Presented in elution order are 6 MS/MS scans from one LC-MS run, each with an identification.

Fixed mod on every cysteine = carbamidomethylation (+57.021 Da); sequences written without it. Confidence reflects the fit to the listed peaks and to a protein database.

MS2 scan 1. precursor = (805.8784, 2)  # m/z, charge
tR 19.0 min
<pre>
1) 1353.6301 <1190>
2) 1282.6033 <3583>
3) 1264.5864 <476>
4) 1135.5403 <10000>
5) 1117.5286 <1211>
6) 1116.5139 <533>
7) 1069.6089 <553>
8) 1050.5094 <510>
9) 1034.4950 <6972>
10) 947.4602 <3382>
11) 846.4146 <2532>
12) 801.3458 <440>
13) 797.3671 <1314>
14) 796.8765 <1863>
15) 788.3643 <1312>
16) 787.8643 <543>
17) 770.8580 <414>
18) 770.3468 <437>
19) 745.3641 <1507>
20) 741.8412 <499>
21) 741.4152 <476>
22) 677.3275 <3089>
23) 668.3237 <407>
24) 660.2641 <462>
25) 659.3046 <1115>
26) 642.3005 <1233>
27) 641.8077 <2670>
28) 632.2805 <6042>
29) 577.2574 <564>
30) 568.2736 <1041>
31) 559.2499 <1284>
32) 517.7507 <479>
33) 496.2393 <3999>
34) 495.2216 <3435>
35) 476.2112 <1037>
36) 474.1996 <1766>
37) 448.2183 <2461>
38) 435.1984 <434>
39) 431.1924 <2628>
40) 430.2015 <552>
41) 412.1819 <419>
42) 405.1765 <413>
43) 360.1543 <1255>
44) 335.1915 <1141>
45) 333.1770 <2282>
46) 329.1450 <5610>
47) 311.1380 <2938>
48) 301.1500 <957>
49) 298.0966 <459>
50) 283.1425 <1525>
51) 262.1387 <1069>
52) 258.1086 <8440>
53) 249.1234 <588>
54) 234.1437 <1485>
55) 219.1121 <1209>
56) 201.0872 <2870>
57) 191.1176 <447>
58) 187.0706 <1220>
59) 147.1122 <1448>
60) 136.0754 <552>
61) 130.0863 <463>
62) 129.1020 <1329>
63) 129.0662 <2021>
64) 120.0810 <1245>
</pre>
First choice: AGEAFTSTTIHCTSK 0.99
Formula: C67H107N19O25S
Species: Psylliodes chrysocephalus
Observed mass: 1609.742 Da
Assignments:
* 120.08 = immonium F
* 129.07 = b2
* 129.10 = y1-H2O
* 130.09 = y1-NH3
* 147.11 = y1
* 187.07 = int. GE
* 191.12 = int. AF-CO
* 201.09 = int. EA
* 219.11 = int. AF
* 234.14 = y2
* 249.12 = int. FT
* 258.11 = b3
* 298.10 = int. HC
* 301.15 = a4
* 311.14 = b4-H2O
* 329.15 = b4
* 335.19 = y3
* 405.18 = int. GEAF
* 448.22 = a5
* 476.21 = b5
* 495.22 = y4
* 517.75 = y9^2+
* 559.25 = b6-H2O
* 568.27 = y10^2+
* 577.26 = b6
* 632.28 = y5
* 641.81 = y11^2+
* 668.32 = y12-H2O^2+
* 677.33 = y12^2+
* 741.84 = y13^2+
* 745.36 = y6
* 770.35 = y14^2+
* 796.88 = parent-H2O^2+
* 797.37 = parent-NH3^2+
* 846.41 = y7
* 947.46 = y8
* 1034.50 = y9
* 1116.51 = b11
* 1117.53 = y10-H2O
* 1135.54 = y10
* 1264.59 = y11-H2O
* 1282.60 = y11
* 1353.63 = y12

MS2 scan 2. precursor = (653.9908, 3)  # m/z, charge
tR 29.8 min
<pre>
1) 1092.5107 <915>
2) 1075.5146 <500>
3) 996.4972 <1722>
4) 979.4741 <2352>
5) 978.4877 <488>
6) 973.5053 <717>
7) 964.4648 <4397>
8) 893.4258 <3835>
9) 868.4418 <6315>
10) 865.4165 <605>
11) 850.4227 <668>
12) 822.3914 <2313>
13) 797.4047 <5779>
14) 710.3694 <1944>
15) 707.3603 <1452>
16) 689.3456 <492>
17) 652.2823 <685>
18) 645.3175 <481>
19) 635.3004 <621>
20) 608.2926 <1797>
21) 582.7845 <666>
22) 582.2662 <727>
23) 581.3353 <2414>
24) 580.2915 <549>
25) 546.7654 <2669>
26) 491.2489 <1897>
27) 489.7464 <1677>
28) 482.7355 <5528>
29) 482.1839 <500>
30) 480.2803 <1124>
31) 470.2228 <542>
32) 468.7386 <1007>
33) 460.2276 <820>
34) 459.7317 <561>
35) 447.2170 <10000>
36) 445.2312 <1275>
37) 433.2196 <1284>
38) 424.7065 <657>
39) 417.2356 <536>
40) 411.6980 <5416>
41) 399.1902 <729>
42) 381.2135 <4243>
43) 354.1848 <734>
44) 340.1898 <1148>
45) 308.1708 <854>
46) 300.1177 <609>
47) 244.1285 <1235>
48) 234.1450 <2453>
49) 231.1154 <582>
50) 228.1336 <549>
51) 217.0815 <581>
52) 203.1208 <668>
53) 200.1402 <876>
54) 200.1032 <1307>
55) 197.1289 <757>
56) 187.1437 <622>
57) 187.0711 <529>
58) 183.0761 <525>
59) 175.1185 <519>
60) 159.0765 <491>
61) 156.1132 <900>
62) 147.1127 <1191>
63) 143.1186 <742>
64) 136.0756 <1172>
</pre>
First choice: GIHHYVDAAQASETVFSK 0.99
Formula: C87H130N24O28
Species: Psylliodes chrysocephalus
Observed mass: 1958.951 Da
Assignments:
* 136.08 = immonium Y
* 143.12 = a2
* 147.11 = y1
* 159.08 = int. AS
* 187.07 = int. DA
* 200.10 = int. AQ
* 217.08 = int. SE
* 234.15 = y2
* 308.17 = b3
* 354.18 = b6^2+
* 381.21 = y3
* 411.70 = b7^2+
* 417.24 = a4
* 445.23 = b4
* 447.22 = b8^2+
* 480.28 = y4
* 482.74 = b9^2+
* 489.75 = y9-H2O^2+
* 546.77 = b10^2+
* 581.34 = y5
* 608.29 = b5
* 689.35 = b6-H2O
* 707.36 = b6
* 710.37 = y6
* 797.40 = y7
* 822.39 = b7
* 850.42 = y8-H2O
* 868.44 = y8
* 893.43 = b8
* 964.46 = b9
* 978.49 = y9-H2O
* 979.47 = y9-NH3
* 996.50 = y9

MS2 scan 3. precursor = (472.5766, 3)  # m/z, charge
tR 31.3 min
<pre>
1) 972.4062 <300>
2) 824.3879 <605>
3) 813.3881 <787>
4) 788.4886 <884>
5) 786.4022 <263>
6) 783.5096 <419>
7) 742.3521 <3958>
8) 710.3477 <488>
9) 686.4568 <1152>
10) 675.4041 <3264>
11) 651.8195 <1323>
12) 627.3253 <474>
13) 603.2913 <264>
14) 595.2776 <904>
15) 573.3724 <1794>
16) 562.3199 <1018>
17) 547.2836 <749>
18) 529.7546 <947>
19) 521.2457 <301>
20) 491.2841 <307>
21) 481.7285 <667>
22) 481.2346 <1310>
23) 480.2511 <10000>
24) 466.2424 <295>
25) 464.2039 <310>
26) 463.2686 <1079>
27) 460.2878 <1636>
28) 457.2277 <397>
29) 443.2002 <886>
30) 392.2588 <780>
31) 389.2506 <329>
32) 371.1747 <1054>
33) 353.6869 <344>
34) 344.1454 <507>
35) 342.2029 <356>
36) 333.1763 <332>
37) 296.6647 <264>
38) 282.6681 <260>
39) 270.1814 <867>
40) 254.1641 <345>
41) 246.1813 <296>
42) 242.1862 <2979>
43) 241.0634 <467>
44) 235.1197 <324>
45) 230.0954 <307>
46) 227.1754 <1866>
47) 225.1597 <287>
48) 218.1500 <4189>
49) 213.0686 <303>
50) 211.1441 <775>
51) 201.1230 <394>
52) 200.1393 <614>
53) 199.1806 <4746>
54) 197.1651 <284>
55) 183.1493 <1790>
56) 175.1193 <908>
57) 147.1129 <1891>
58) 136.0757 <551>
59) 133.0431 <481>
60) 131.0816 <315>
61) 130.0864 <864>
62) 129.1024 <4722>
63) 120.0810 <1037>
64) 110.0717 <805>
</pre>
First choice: LLDDPRFPEDAK 0.99
Formula: C63H98N16O21
Species: Psylliodes chrysocephalus
Observed mass: 1414.708 Da
Assignments:
* 120.08 = immonium F
* 129.10 = y1-H2O
* 130.09 = y1-NH3
* 147.11 = y1
* 199.18 = a2
* 200.14 = y2-H2O
* 201.12 = y2-NH3
* 218.15 = y2
* 227.18 = b2
* 333.18 = y3
* 342.20 = b3
* 344.15 = int. LDD
* 457.23 = b4
* 480.25 = y8^2+
* 595.28 = y10^2+
* 627.33 = int. PRFPE
* 651.82 = y11^2+
* 742.35 = int. PRFPED

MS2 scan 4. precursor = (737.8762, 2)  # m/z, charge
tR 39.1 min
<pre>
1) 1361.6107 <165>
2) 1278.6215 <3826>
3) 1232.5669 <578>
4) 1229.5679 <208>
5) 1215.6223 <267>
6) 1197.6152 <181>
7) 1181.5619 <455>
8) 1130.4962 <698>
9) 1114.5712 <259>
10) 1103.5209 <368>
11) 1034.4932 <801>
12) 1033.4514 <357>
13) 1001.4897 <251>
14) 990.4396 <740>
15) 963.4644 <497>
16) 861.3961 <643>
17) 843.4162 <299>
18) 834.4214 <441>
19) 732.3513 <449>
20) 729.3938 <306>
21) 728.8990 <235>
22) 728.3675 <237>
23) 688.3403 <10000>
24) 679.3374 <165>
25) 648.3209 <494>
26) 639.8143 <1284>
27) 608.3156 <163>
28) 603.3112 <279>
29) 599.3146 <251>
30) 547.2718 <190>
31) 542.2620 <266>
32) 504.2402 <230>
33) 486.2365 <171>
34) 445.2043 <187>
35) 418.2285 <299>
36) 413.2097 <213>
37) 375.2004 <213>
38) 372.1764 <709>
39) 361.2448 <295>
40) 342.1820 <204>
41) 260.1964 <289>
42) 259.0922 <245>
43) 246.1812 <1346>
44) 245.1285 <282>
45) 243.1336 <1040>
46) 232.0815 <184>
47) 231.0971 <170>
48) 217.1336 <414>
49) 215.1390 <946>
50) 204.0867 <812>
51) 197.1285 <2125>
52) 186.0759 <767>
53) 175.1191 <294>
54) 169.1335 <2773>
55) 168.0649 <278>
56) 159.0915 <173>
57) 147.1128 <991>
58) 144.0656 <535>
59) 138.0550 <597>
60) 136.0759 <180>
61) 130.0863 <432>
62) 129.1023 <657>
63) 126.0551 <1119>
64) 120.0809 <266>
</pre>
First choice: VPPFAESVTEGDVK 0.99
Formula: C66H103N15O23
Species: Psylliodes chrysocephalus
Observed mass: 1473.738 Da
Assignments:
* 120.08 = immonium F
* 129.10 = y1-H2O
* 130.09 = y1-NH3
* 147.11 = y1
* 169.13 = a2
* 197.13 = b2
* 217.13 = int. PF-CO
* 231.10 = int. TE
* 245.13 = int. PF
* 246.18 = y2
* 342.18 = int. PPF
* 418.23 = y4
* 542.26 = int. PPFAE
* 547.27 = y5
* 639.81 = y12^2+
* 648.32 = y6
* 679.34 = y13-H2O^2+
* 688.34 = y13^2+
* 728.37 = b7
* 834.42 = y8
* 963.46 = y9
* 1034.49 = y10
* 1181.56 = y11
* 1229.57 = b12
* 1278.62 = y12

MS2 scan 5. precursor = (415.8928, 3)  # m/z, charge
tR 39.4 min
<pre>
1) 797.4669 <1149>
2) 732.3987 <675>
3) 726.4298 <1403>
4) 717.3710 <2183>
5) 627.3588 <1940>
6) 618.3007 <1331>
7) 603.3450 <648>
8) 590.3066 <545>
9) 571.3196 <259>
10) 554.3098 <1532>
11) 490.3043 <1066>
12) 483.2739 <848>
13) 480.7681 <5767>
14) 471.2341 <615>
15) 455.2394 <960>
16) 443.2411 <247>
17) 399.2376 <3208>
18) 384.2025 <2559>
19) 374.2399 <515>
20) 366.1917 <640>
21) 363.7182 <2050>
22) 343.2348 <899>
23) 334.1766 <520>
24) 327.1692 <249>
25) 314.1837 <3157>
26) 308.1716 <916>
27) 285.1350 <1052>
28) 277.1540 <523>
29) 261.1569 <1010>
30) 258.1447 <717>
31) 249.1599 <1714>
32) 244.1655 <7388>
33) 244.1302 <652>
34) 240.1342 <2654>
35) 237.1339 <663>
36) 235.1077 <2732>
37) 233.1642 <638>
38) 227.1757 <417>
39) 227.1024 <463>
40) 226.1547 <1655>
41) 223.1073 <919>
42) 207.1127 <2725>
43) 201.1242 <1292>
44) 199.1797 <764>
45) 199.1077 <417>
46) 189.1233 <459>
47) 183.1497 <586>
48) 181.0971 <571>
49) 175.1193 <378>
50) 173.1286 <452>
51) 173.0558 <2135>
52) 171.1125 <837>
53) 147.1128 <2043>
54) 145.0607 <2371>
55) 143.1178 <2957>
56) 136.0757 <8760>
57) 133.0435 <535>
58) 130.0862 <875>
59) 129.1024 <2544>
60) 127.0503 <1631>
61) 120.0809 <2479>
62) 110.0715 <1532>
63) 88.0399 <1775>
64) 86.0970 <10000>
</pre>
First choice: DGLYAVHFVPK 0.99
Formula: C60H88N14O15
Species: Psylliodes chrysocephalus
Observed mass: 1244.657 Da
Assignments:
* 86.10 = immonium L/I
* 88.04 = a1
* 110.07 = immonium H
* 120.08 = immonium F
* 129.10 = y1-H2O
* 130.09 = y1-NH3
* 136.08 = immonium Y
* 143.12 = int. GL-CO
* 145.06 = a2
* 147.11 = y1
* 171.11 = int. GL
* 173.06 = b2
* 207.11 = int. YA-CO
* 226.15 = y2-H2O
* 235.11 = int. YA
* 237.13 = int. VH
* 244.17 = y2
* 249.16 = int. LY-CO
* 258.14 = a3
* 277.15 = int. LY
* 285.14 = int. HF
* 308.17 = int. AVH
* 314.18 = y5^2+
* 334.18 = int. GLY
* 343.23 = y3
* 363.72 = y6^2+
* 384.20 = int. VHF
* 399.24 = y7^2+
* 455.24 = int. AVHF
* 471.23 = int. YAVH
* 480.77 = y8^2+
* 483.27 = int. VHFV
* 490.30 = y4
* 627.36 = y5
* 726.43 = y6
* 797.47 = y7

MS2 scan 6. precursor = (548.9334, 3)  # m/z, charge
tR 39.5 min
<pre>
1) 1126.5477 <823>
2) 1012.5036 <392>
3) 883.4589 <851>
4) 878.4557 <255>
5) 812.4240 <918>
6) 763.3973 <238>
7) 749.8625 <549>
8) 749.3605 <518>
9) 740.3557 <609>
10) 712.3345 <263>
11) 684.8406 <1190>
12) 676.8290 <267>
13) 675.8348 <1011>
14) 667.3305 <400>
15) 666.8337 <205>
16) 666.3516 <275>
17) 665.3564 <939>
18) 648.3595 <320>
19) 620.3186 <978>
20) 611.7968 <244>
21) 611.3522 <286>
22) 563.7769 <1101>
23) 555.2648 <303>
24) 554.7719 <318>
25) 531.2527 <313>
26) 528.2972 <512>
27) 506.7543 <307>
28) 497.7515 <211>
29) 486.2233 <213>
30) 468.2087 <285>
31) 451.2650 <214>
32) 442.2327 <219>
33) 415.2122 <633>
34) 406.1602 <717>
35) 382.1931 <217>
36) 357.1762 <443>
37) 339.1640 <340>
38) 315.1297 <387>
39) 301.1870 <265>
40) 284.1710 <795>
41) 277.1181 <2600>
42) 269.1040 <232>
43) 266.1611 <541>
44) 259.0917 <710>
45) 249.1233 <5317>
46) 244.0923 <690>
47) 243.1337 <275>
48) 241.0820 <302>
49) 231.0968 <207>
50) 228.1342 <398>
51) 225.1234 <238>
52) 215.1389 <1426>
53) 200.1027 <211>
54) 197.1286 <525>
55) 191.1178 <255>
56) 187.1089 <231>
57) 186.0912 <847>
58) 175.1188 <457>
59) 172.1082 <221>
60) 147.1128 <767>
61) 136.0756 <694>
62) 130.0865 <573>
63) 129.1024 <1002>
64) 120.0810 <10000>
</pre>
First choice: FEEINEAFHLMHK 0.99
Formula: C75H109N19O21S
Species: Psylliodes chrysocephalus
Observed mass: 1643.778 Da
Assignments:
* 120.08 = immonium F
* 129.10 = y1-H2O
* 130.09 = y1-NH3
* 147.11 = y1
* 215.14 = int. EI-CO
* 225.12 = int. EI-H2O
* 228.13 = int. IN
* 231.10 = int. EE-CO
* 241.08 = int. EE-H2O
* 243.13 = int. EI
* 244.09 = int. NE
* 249.12 = a2
* 259.09 = int. EE
* 266.16 = y2-H2O
* 277.12 = b2
* 284.17 = y2
* 315.13 = int. NEA
* 339.16 = int. EIN-H2O
* 357.18 = int. EIN
* 382.19 = int. HLM
* 406.16 = b3
* 415.21 = y3
* 442.23 = y7^2+
* 486.22 = int. EEIN
* 497.75 = y8-H2O^2+
* 506.75 = y8^2+
* 528.30 = y4
* 554.77 = y9-H2O^2+
* 555.26 = y9-NH3^2+
* 563.78 = y9^2+
* 620.32 = y10^2+
* 665.36 = y5
* 675.83 = y11-H2O^2+
* 684.84 = y11^2+
* 740.36 = y12-H2O^2+
* 749.36 = y12^2+
* 749.86 = y12^2+ isotope
* 812.42 = y6
* 883.46 = y7
* 1012.50 = y8
* 1126.55 = y9

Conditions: Taxon: Psylliodes chrysocephalus. The study asks whether the microRNA pathway regulates obligatory summer dormancy (aestivation) in the cabbage stem flea beetle. Female adults fed dsRNA against Dicer-1 and Drosha, or control dsRNA against GFP, were sampled before aestivation (5 days) and during aestivation (15 days), with controls also at 30 days. Whole-body proteomes were compared by label-free quantification. Sample conditions: material: whole body, adult females (pool of 4). Cleaved with trypsin. Instrument and fragmentation method: Q Exactive, HCD.